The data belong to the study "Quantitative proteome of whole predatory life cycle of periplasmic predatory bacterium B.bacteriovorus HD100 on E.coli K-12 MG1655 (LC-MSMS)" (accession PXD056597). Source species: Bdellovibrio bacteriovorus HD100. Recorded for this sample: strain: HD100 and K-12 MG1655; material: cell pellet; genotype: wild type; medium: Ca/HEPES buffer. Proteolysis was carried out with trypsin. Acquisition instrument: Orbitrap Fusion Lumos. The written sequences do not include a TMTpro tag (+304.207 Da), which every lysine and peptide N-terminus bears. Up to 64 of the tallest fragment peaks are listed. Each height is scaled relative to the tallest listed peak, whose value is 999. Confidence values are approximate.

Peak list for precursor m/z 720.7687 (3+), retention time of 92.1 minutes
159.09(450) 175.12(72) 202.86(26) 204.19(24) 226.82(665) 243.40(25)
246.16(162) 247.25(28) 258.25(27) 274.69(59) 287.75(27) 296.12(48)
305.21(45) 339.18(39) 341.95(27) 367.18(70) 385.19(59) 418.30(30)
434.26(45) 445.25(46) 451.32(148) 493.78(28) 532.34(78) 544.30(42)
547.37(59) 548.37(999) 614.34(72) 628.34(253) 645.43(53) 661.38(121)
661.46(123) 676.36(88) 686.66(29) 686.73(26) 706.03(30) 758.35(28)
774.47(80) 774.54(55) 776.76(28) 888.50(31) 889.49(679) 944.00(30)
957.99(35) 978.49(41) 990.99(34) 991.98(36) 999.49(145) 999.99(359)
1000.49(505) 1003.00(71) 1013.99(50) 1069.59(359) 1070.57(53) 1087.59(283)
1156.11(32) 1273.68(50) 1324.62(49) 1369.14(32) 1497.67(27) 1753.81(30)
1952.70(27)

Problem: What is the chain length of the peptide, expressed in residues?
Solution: Length: 13 residues.

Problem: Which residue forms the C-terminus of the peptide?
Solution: It is lysine (K).

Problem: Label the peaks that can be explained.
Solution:
451.32,y1 +K
548.37,y2 +P
274.69,y2++
661.46,y3 +L
774.54,y4 +L
434.26,b1 +E
661.38,b3 +LN
774.47,b4 +L
889.49,b5 +D
1087.59,b7 +PT
1273.68,b8 +W
1069.59,b7-H2O
1070.57,b7-NH3
367.18,int. PTW-H2O
385.19,int. PTW
159.09,imm W
305.21,tag ion

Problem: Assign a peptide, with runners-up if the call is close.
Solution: ELNLDPTWILLPK
Confidence in the match: 99%

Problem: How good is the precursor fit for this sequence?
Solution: Since the calculated m/z is 720.7690, the error works out to -0.4 ppm.